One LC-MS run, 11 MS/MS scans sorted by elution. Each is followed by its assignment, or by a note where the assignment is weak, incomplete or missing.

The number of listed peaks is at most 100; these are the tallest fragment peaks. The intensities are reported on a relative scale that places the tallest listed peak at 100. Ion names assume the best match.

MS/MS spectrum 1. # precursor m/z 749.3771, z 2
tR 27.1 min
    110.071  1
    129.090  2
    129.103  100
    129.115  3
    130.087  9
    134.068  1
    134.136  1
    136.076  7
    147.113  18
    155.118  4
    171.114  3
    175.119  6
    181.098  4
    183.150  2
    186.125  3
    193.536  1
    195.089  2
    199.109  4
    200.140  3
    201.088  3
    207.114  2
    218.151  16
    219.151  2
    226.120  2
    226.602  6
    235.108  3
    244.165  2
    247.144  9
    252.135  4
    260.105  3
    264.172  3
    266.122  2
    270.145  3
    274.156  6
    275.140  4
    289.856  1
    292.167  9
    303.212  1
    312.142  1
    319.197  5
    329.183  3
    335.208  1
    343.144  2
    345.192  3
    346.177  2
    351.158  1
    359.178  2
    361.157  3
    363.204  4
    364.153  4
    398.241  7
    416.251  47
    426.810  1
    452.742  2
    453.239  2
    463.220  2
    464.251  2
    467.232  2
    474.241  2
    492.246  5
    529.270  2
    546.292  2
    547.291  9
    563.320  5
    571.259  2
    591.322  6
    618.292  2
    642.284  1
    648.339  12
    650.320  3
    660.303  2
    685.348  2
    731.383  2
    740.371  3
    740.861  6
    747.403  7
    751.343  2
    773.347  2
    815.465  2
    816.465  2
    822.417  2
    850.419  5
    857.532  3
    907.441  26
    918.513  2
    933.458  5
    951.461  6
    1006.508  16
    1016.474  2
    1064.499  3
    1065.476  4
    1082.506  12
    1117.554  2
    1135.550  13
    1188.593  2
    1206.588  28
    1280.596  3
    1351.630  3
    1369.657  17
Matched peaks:
- y(1)+ +K, 147.113
- y(2)+ +A, 218.151
- y(3)+ +T, 319.197
- y(4)+ +P, 416.251
- y(5)+ +M, 547.291
- y(6)+ +T, 648.339
- y(7)+ +V, 747.403
- y(8)+ +C[+57.0215], 907.441
- y(9)+ +V, 1006.508
- y(10)+ +Q[+0.9840], 1135.550
- y(11)+ +A, 1206.588
- y(12)+ +Y, 1369.657
- b(2)+ +KY, 292.167
- b(3)+ +A, 363.204
- b(4)+ +Q[+0.9840], 492.246
- b(5)+ +V, 591.322
- b(6)+ +C[+57.0215], 751.343
- b(7)+ +V, 850.419
- b(8)+ +T, 951.461
- b(9)+ +M, 1082.506
- b(11)+ +PT, 1280.596
- b(12)+ +A, 1351.630
- y(1)-H2O+, 129.103
- y(1)-NH3+, 130.087
- y(2)-H2O+, 200.140
- y(4)-H2O+, 398.241
- y(10)-H2O+, 1117.554
- y(11)-H2O+, 1188.593
- b(2)-H2O+, 274.156
- b(2)-NH3+, 275.140
- b(3)-H2O+, 345.192
- b(3)-NH3+, 346.177
- b(4)-H2O+, 474.241
- b(8)-H2O+, 933.458
- b(8)-H2O++, 467.232
- b(9)-H2O+, 1064.499
- b(9)-NH3+, 1065.476
- a(2)+, 264.172
- a(3)+, 335.208
- a(4)+, 464.251
- a(5)+, 563.320
- a(7)+, 822.417
- parent-H2O++, 740.371
- parent-NH3++, 740.861
- int PT-CO, 171.114
- int PT-H2O, 181.098
- int PT, 199.109
- int AQ[+0.9840], 201.088
- int YA-CO, 207.114
- int YA, 235.108
- int PTA-H2O, 252.135
- int VC[+57.0215], 260.105
- int PTA, 270.145
- int C[+57.0215]VT-H2O, 343.144
- int VC[+57.0215]V, 359.178
- int C[+57.0215]VT, 361.157
- int YAQ[+0.9840], 364.153
- int YAQ[+0.9840]V, 463.220
- imm. Y, 136.076
Top hit: KYAQ[+0.9840]VC[+57.0215]VTMPTAK
Confidence in the match: very high
Modified residues: deamidation on Q4 and carbamidomethylation on C6
Matched intensity: 84%
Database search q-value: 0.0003

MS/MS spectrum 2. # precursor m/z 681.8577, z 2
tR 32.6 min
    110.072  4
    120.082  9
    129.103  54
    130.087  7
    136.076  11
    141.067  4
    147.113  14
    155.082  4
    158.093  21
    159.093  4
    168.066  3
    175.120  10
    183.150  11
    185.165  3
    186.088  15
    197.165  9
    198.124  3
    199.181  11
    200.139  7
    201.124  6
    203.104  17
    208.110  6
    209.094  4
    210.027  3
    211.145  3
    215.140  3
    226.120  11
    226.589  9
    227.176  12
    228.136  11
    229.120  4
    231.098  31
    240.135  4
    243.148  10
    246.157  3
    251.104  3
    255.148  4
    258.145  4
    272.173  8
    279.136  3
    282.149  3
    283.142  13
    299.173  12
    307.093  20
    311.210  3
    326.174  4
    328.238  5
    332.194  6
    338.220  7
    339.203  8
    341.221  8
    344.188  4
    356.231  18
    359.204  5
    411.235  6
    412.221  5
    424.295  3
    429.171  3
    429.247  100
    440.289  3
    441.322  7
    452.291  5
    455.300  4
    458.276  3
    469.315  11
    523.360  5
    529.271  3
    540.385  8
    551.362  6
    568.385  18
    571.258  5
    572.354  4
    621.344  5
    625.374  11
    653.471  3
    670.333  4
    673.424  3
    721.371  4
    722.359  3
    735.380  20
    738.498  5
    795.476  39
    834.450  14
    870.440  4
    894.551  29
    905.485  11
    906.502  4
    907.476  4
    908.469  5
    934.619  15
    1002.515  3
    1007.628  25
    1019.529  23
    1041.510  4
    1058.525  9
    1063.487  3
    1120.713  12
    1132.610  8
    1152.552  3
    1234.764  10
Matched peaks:
- y(1)+ +R, 175.120
- y(2)+ +P, 272.173
- y(3)+ +S, 359.204
- y(4)+ +V, 458.276
- y(5)+ +Y, 621.344
- y(6)+ +N, 735.380
- y(7)+ +V, 834.450
- y(8)+ +A, 905.485
- y(9)+ +N, 1019.529
- y(10)+ +I, 1132.610
- b(2)+ +TE, 231.098
- b(3)+ +I, 344.188
- b(5)+ +NA, 529.271
- y(1)-NH3+, 158.093
- y(2)-NH3+, 255.148
- y(9)-NH3+, 1002.515
- b(3)-H2O+, 326.174
- a(2)+, 203.104
- int INA, 299.173
- imm. Y, 136.076
Top hit: TEINAVNYVSPR
Confidence in the match: very high
Modified residues: none
Matched intensity: 23%
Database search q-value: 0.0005
Organism: Arabidopsis thaliana
Specificity: one end was not made by the enzyme

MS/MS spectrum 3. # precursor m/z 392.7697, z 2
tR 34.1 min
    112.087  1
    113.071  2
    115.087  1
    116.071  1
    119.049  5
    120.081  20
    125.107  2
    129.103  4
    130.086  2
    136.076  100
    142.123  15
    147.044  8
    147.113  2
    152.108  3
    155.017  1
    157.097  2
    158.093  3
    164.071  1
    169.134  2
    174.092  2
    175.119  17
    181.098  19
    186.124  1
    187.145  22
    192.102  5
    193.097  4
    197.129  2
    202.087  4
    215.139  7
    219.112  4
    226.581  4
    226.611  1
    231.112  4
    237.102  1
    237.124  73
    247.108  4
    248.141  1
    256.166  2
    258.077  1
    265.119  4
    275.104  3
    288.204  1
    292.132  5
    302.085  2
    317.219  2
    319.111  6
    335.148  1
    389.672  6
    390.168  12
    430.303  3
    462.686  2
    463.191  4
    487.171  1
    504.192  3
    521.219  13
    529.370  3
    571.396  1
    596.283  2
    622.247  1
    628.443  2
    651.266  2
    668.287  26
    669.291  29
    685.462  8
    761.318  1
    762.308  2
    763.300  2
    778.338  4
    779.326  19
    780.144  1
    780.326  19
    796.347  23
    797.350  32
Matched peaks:
- y(1)+ +K, 147.113
- y(3)+ +GL, 317.219
- y(4)+ +L, 430.303
- y(5)+ +V, 529.370
- y(6)+ +V, 628.443
- y(7)+ +G, 685.462
- b(2)+ +VG, 157.097
- b(3)+ +V, 256.166
- y(1)-NH3+, 130.086
- a(2)+, 129.103
Top hit: VGVVLGLK
Confidence in the match: high
Modified residues: none
Matched intensity: 5%
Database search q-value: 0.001
Specificity: one end was not made by the enzyme

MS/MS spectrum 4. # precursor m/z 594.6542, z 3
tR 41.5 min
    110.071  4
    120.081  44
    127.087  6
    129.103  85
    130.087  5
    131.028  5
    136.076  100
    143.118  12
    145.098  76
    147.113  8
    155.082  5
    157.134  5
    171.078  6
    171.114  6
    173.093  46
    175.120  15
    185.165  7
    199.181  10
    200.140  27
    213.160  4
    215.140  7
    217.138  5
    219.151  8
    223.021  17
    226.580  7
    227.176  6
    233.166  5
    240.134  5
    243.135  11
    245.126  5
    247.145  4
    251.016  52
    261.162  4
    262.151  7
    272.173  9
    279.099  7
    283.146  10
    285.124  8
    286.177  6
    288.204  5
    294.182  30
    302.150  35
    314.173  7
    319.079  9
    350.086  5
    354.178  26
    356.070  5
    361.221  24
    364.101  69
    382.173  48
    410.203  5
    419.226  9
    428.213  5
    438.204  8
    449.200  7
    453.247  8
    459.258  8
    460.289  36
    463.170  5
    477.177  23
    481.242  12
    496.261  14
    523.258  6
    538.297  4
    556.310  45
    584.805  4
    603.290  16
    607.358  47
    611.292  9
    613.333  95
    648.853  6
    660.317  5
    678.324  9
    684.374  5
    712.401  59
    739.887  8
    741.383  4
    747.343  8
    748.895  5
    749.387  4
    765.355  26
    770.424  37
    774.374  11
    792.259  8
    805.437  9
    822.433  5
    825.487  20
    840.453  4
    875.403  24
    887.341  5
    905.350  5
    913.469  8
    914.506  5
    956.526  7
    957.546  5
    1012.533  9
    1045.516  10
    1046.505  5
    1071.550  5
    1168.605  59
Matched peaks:
- y(1)+ +R, 175.120
- y(2)+ +S, 262.151
- y(3)+ +V, 361.221
- y(4)+ +V, 460.289
- y(5)+ +F, 607.358
- y(6)+ +Y, 770.424
- y(8)+ +SV, 956.526
- y(9)+ +D, 1071.550
- y(10)+ +P, 1168.605
- y(10)++, 584.805
- y(11)++ +K, 648.853
- y(12)++ +A, 684.374
- y(13)++ +Q[+0.9840], 748.895
- y(14)++ +I, 805.437
- b(2)+ +TA, 173.093
- b(3)+ +I, 286.177
- b(9)+, 913.469
- b(10)+ +V, 1012.533
- y(2)-NH3+, 245.126
- y(13)-H2O++, 739.887
- b(2)-H2O+, 155.082
- a(2)+, 145.098
- int AIQ[+0.9840], 314.173
- int KPDS, 428.213
- imm. F, 120.081
- imm. Y, 136.076
Top hit: TAIQ[+0.9840]AKPDSVYFVVSR
Confidence in the match: very high
Modified residues: deamidation on Q4
Matched intensity: 35%
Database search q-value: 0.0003

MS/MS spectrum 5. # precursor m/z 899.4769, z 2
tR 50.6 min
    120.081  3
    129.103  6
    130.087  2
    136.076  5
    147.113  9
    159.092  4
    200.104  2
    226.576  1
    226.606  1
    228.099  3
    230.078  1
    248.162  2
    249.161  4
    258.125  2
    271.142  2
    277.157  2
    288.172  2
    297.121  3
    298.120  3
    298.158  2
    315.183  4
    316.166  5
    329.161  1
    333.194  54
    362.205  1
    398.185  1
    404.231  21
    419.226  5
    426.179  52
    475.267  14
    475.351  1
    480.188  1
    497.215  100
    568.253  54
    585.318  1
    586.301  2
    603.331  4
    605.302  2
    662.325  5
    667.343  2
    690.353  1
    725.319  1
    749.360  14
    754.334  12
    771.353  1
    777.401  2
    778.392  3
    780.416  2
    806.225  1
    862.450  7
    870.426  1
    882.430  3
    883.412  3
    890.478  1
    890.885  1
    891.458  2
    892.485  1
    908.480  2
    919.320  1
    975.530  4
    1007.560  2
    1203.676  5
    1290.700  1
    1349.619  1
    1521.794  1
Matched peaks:
- y(1)+ +K, 147.113
- y(6)+, 667.343
- y(7)+ +L, 780.416
- y(8)+ +Q, 908.480
- y(9)+ +V, 1007.560
- y(11)+ +PV, 1203.676
- y(12)+ +S, 1290.700
- y(15)+ +GSS, 1521.794
- b(2)+ +LY, 277.157
- b(9)+, 890.478
- y(1)-H2O+, 129.103
- y(1)-NH3+, 130.087
- y(8)-NH3+, 891.458
- b(3)-H2O+, 316.166
- a(2)+, 249.161
- imm. F, 120.081
- imm. Y, 136.076
Top hit: LYGSSSPVVQLTASNFK
Confidence in the match: high
Modified residues: none
Matched intensity: 11%
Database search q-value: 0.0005
Organism: Arabidopsis thaliana
Specificity: one end was not made by the enzyme

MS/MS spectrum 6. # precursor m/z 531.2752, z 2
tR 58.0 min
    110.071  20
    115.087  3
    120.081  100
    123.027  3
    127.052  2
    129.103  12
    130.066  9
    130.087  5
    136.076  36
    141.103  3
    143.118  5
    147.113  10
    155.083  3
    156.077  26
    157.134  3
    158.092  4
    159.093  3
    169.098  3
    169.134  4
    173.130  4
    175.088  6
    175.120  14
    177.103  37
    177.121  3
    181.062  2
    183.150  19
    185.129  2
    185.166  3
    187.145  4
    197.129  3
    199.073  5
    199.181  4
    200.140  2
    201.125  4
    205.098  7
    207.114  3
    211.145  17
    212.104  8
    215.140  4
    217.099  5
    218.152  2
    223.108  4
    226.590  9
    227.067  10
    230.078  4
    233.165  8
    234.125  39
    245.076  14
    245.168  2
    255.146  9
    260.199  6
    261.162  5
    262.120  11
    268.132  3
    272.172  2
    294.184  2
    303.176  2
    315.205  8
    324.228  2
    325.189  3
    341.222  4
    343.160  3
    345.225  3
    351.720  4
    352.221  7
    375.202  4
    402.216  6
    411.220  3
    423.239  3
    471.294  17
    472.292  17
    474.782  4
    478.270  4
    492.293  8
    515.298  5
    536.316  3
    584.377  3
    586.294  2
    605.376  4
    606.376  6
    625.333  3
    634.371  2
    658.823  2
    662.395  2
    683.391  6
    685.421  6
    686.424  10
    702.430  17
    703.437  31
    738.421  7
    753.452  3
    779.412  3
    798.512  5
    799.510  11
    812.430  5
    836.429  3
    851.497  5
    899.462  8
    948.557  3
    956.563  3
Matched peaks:
- y(1)+ +H, 156.077
- y(2)+ +V, 255.146
- y(3)+ +F, 402.216
- y(4)+ +I, 515.298
- b(2)+ +GF, 205.098
- a(2)+, 177.103
- int NII, 341.222
- int DNI, 343.160
- imm. H, 110.071
- imm. F, 120.081
Top hit: GFDNIIFVH
Confidence in the match: low

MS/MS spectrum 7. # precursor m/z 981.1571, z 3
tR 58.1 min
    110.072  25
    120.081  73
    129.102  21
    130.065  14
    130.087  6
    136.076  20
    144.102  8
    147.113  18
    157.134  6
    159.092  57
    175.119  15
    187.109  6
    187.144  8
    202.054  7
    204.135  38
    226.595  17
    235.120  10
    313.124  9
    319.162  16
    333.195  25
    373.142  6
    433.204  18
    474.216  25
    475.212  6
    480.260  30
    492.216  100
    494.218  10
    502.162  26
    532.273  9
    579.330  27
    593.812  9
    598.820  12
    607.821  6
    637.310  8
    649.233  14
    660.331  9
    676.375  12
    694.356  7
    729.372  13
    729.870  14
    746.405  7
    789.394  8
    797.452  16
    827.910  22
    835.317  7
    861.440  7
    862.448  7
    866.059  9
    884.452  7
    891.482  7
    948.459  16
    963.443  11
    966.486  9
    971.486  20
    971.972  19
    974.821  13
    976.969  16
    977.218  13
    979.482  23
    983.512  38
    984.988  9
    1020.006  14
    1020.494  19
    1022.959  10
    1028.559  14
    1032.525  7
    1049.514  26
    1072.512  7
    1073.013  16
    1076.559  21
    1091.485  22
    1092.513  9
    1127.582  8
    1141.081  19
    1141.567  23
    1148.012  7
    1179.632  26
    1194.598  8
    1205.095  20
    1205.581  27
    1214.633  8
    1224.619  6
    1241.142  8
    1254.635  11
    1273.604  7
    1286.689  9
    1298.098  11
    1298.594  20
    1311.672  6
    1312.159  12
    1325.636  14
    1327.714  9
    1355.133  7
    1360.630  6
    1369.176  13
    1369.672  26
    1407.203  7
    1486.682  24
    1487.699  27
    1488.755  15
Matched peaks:
- y(1)+ +K, 147.113
- y(2)+ +G, 204.135
- y(3)+ +D, 319.162
- y(4)+ +N, 433.204
- y(5)+ +V, 532.273
- y(6)+ +Q, 660.331
- y(18)++, 979.482
- y(20)++ +AD, 1072.512
- b(7)+, 797.452
- b(9)+ +AD, 983.512
- b(15)++, 827.910
- b(16)++ +L, 884.452
- b(19)++ +AEA, 1020.006
- b(20)++ +L, 1076.559
- b(21)++ +E, 1141.081
- b(22)++ +Q, 1205.095
- b(23)++ +V, 1254.635
- b(24)++ +N, 1311.672
- b(25)++ +D, 1369.176
- y(1)-H2O+, 129.102
- y(1)-NH3+, 130.087
- y(2)-NH3+, 187.109
- b(9)-NH3+, 966.486
- parent-H2O+++, 974.821
- y(20)++ 13C, 1073.013
- b(25)++ 13C, 1369.672
Top hit: RLLGIEDADTPSRDDLAEALEQVNDGK with an M+1 precursor
Confidence in the match: high
Modified residues: none
Matched intensity: 27%
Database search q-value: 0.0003

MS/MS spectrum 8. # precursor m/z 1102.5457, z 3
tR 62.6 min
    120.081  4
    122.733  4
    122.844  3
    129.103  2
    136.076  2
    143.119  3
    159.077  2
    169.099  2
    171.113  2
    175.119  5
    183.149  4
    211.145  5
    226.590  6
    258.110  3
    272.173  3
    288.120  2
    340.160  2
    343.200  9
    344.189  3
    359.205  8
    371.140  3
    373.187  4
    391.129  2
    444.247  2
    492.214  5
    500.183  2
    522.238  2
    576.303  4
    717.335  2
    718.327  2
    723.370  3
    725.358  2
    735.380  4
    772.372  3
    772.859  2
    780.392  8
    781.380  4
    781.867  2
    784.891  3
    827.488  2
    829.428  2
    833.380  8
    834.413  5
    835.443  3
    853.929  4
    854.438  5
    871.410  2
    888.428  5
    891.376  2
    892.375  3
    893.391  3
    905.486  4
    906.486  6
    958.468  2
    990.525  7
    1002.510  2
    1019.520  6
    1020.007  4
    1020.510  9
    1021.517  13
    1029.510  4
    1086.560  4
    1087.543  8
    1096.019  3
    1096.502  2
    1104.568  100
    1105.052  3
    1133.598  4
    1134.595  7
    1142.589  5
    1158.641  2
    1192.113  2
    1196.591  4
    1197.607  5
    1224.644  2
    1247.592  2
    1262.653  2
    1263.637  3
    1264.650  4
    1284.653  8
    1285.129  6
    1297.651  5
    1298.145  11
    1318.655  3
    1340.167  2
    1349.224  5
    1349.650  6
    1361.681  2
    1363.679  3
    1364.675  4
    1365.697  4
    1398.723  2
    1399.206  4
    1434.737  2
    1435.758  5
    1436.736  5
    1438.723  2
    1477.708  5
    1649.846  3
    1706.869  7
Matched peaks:
- y(1)+ +R, 175.119
- y(2)+ +P, 272.173
- y(3)+ +S, 359.205
- y(6)+ +NYV, 735.380
- y(8)+ +AV, 905.486
- y(9)+ +N[+0.9840], 1020.510
- y(10)+ +I, 1133.598
- y(12)+ +TE, 1363.679
- y(13)+ +A, 1434.737
- b(2)+ +SA, 159.077
- b(3)+ +E, 288.120
- b(8)+, 891.376
- y(8)-H2O++, 444.247
- y(9)-H2O+, 1002.510
- imm. Y, 136.076
Top hit: SAEYMTHAPLGSLNSVGGVATEIN[+0.9840]AVNYVSPR
Confidence in the match: high
Modified residues: deamidation on N24
Matched intensity: 11%
Organism: Arabidopsis thaliana

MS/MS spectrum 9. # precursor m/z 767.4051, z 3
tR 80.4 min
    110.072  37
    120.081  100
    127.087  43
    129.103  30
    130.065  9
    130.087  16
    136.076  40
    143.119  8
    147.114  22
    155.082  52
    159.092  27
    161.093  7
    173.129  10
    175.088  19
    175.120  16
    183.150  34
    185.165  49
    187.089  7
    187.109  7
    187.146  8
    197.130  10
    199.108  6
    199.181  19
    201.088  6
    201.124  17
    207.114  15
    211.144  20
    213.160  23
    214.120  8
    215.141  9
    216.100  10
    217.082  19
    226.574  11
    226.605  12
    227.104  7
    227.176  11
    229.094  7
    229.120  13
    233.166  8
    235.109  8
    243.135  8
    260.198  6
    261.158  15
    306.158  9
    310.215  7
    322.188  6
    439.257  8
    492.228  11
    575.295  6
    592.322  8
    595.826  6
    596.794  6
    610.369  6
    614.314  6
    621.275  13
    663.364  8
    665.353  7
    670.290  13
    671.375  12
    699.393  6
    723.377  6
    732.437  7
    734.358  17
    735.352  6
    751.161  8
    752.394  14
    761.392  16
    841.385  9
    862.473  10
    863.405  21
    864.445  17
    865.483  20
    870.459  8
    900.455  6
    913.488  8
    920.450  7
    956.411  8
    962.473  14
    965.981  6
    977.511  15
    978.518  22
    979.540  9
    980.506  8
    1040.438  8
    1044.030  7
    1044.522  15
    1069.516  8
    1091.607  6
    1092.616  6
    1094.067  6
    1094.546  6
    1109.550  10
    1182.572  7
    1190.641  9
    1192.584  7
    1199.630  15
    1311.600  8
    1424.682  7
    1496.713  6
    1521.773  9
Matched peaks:
- y(1)+ +K, 147.114
- y(4)+ +SEE, 492.228
- y(5)+ +E, 621.275
- y(6)+ +I, 734.358
- y(7)+ +E, 863.405
- y(8)+ +V, 962.473
- y(9)+ +F, 1109.550
- y(11)+ +SD, 1311.600
- y(12)+ +L, 1424.682
- y(18)++, 1044.030
- b(2)+ +IV, 213.160
- b(11)+, 1190.641
- b(11)++, 595.826
- y(1)-H2O+, 129.103
- y(1)-NH3+, 130.087
- y(15)-H2O++, 864.445
- a(2)+, 185.165
- parent-NH3+++, 761.392
- int IHA, 322.188
- imm. H, 110.072
- imm. F, 120.081
Top hit: IVNNIIHALSDFVEIESEEK with an M+1 precursor
Confidence in the match: high
Modified residues: none
Matched intensity: 33%
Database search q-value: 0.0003

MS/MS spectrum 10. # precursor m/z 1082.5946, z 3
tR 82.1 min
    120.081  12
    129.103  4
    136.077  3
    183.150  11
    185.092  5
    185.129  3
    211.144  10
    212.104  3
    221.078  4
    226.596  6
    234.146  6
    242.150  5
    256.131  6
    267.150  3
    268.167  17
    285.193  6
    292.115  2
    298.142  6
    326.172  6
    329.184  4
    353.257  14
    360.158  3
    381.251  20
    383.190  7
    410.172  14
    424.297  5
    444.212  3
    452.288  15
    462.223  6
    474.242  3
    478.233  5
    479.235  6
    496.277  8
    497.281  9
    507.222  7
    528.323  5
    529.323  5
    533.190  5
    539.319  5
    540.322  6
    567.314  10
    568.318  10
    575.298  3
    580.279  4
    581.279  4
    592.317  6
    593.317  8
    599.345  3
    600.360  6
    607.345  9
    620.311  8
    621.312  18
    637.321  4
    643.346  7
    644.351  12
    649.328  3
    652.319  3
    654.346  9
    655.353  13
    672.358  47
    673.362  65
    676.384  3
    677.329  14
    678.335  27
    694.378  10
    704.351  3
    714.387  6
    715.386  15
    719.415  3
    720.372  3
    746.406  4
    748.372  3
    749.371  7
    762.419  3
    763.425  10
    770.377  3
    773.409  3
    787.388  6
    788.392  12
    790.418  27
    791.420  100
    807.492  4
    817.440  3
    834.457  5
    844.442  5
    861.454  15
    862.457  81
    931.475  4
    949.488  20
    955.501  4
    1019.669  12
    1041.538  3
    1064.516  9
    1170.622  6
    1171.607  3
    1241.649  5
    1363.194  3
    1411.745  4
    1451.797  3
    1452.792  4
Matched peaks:
- y(2)+ +SK, 234.146
- y(5)+ +PYI, 607.345
- y(6)+ +S, 694.378
- y(10)+, 1170.622
- y(11)+ +A, 1241.649
- y(11)++, 621.312
- y(13)+ +GL, 1411.745
- b(2)+ +IA, 185.129
- b(10)+, 1019.669
- y(1)-H2O+, 129.103
- y(15)-H2O++, 791.420
- b(9)-NH3++, 452.288
- int ALG, 242.150
- int VPA, 268.167
- int PAE, 298.142
- int SGLA, 329.184
- int LVPA, 381.251
- imm. F, 120.081
- imm. Y, 136.077
Top hit: IALGKPQVLVPAEISETSGLATDFISPYISK with an M+1 precursor
Confidence in the match: very low

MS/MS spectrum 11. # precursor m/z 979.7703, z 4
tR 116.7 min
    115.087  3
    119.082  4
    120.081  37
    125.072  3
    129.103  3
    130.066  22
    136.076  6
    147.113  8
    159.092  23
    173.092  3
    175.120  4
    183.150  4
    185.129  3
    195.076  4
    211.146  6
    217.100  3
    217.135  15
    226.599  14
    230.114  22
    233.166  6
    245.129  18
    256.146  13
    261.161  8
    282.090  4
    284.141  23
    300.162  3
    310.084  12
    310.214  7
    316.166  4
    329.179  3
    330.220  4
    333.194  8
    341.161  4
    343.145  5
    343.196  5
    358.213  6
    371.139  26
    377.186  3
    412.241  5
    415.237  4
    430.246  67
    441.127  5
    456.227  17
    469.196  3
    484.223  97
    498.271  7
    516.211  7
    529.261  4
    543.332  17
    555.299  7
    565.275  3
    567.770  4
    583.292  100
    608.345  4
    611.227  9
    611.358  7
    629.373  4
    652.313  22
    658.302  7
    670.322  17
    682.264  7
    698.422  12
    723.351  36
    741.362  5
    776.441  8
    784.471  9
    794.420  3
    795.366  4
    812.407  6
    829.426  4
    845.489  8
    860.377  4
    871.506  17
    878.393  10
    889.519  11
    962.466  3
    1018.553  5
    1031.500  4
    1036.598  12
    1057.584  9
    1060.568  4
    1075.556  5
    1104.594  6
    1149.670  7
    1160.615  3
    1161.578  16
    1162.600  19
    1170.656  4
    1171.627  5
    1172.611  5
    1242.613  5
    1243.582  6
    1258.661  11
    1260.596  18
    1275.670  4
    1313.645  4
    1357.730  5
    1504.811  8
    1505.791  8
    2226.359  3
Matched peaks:
- y(1)+ +K, 147.113
- y(2)+ +W, 333.194
- y(3)+ +P, 430.246
- y(4)+ +L, 543.332
- y(7)+ +GAL, 784.471
- y(8)+ +S, 871.506
- y(9)+ +W, 1057.584
- y(10)+ +N, 1171.627
- y(11)+ +S, 1258.661
- y(12)+ +V, 1357.730
- y(13)+ +F, 1504.811
- b(2)+ +TQ, 230.114
- b(3)+ +I, 343.196
- b(5)+ +GE, 529.261
- b(6)+ +E, 658.302
- b(8)+ +YG, 878.393
- b(11)+ +PWV, 1260.596
- y(1)-H2O+, 129.103
- y(2)-NH3+, 316.166
- b(8)-H2O+, 860.377
- int GPW, 341.161
- int PFI, 358.213
- int PFIG, 415.237
- imm. F, 120.081
- imm. Y, 136.076
- imm. W, 159.092
Top hit: TQIGEEYGPWVPFIGTLFLFIFVSNWSGALLPWK with an M+3 precursor
Confidence in the match: very high
Modified residues: none
Matched intensity: 29%
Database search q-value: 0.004
Organism: Arabidopsis thaliana

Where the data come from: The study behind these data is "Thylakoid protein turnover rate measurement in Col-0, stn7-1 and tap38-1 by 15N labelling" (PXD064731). The sample under study is from Arabidopsis thaliana. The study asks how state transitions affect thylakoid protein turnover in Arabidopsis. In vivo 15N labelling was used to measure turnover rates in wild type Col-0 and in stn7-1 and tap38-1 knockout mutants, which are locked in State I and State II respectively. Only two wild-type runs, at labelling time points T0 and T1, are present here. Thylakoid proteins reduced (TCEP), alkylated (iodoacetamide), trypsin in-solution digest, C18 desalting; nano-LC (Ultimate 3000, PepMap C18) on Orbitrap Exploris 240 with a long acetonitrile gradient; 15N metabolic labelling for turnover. The sample: strain: Col-0; genotype: wild type; treatment: 15N metabolic labelling. The protease here was trypsin. Setup: Orbitrap Exploris 240, HCD.